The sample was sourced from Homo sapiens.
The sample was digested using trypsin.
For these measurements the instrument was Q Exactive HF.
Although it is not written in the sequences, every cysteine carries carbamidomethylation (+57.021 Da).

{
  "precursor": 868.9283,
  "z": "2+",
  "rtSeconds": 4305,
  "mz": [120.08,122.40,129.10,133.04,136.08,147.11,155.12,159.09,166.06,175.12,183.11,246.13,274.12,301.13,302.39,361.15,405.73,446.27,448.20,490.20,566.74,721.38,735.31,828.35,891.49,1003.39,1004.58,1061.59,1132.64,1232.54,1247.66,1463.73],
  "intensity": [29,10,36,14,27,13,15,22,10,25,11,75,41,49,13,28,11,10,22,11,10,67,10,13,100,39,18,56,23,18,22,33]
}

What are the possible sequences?
CLSEDAGLGISSTASLR 99%

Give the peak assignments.
y1	175.12
y4	446.27
y7	721.38
y9	891.49
y10	1004.58
y11	1061.59
y12	1132.64
y13	1247.66
y15	1463.73
b2	274.12
b3	361.15
b4	490.20
b8-H2O	828.35
a1	133.04
a2	246.13

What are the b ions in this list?
b2, b3 and b4.